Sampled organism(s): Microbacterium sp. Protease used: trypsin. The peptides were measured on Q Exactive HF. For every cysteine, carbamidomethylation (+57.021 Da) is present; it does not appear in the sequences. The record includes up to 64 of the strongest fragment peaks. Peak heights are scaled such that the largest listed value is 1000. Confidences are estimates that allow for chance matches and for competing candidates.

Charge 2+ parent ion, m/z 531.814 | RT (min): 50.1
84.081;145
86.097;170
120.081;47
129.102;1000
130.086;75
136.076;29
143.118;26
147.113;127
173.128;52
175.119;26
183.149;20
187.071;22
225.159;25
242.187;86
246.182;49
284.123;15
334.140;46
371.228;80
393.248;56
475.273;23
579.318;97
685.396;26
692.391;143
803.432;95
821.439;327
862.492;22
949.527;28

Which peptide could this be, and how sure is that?
- LKELGEFVK (confident)

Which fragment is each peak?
{"Imm-K-NH3": 84.081, "Imm-L/I": 86.097, "Imm-F": 120.081, "y1-H2O": 129.102, "y1-NH3": 130.086, "y1": 147.113, "GE internal": 187.071, "b2-NH3": 225.159, "b2": 242.187, "y2": 246.182, "GEF internal": 334.140, "b3": 371.228, "y3": 393.248, "y8^2+": 475.273, "y5": 579.318, "y6": 692.391, "y7-H2O": 803.432, "y7": 821.439, "y8": 949.527}

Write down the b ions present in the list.
b2 and b3.